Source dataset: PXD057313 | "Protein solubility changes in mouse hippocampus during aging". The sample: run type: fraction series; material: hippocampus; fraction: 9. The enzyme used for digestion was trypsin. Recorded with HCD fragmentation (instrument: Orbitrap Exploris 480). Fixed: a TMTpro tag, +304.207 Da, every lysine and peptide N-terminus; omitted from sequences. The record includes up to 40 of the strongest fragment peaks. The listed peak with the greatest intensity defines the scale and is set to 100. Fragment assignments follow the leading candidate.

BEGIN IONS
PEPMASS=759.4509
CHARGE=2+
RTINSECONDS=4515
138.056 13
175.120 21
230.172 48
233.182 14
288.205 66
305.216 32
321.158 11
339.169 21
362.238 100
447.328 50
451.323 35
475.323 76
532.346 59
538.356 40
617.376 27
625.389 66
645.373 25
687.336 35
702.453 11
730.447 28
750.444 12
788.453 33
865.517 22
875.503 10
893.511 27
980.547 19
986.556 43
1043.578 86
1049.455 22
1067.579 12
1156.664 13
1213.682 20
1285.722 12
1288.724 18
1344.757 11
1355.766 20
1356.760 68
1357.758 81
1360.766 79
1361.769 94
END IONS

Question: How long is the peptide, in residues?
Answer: Its length is 9 residues.

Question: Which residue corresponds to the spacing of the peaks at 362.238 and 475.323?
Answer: The interval measures 113.085 and matches leucine or isoleucine (L/I), residue mass 113.084.

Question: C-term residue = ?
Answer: Lysine, i.e. K.

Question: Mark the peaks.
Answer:
m/z 451.323: y1 +K
m/z 538.356: y2 +S
m/z 625.389: y3 +S
m/z 788.453: y4 +Y
m/z 986.556: y6 +PT
m/z 1043.578: y7 +G
m/z 1156.664: y8 +I
m/z 362.238: b1 +G
m/z 475.323: b2 +I
m/z 532.346: b3 +G
m/z 730.447: b5 +PT
m/z 893.511: b6 +Y
m/z 980.547: b7 +S
m/z 1067.579: b8 +S
m/z 875.503: b6-H2O
m/z 447.328: a2
m/z 702.453: a5
m/z 865.517: a6
m/z 750.444: parent-H2O++
m/z 305.216: intact tag

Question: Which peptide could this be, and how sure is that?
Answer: GIGPTYSSK [0.99]

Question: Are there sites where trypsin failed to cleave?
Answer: There are none.

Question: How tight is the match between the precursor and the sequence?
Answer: Referenced to the computed m/z of 759.4446, the error is +8.3 ppm.

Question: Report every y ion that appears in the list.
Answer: y1, y2, y3, y4, y6, y7 and y8.